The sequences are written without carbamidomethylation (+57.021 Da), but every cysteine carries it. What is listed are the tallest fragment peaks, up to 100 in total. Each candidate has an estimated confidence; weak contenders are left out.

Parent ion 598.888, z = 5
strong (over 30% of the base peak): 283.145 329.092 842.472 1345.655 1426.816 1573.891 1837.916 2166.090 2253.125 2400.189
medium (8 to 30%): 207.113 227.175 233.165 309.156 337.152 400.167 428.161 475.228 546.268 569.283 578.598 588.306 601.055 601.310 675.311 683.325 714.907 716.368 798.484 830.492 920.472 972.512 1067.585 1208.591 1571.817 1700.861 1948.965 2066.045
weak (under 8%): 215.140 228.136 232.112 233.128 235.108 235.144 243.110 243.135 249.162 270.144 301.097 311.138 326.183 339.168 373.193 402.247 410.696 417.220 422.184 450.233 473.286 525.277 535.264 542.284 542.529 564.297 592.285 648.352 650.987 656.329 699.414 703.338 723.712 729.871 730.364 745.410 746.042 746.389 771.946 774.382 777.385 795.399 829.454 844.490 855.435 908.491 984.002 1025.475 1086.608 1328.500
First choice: (pyro)-QGCVYFSTVQHELLHALGFHHEQNR
Chance of being right: 99%
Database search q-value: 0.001; Species: Danio rerio; Observed mass: 2989.404 Da; Residues whose order the peaks leave open: Q1-C3, T8-Q10, G18-F19, Q23-R25
Annotation: b3+ 329.092 | y19+ 2253.125 | int. YF-CO 283.145 | y15+ 1837.916 | y20+ 2400.189 | y18+ 2166.090 | y11+ 1345.655 | y5+ 683.325 | b17-H2O+ 1948.965 | y10+ 1208.591 | b4+ 428.161 | int. FS-CO 207.113 | y4+ 546.268 | y14+ 1700.861 | a4+ 400.167 | y9++ 569.283 | y7-H2O++ 475.228 | y13+ 1571.817 | int. LL 227.175 | y12++ 729.871 | int. EL 243.135 | int. FS 235.108 | int. EL-CO 215.140 | y3+ 417.220 | int. VQ 228.136 | int. QN 243.110 | int. YF 311.138 | b17+++ 656.329 | y6++ 410.696 | a3+ 301.097

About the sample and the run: Species sampled: Danio rerio. The sample: material: regenerating mandible tissue. Peptides were generated by digestion with trypsin. Source instrument: Q Exactive HF. Note that fragments of known charge are reported as if singly charged.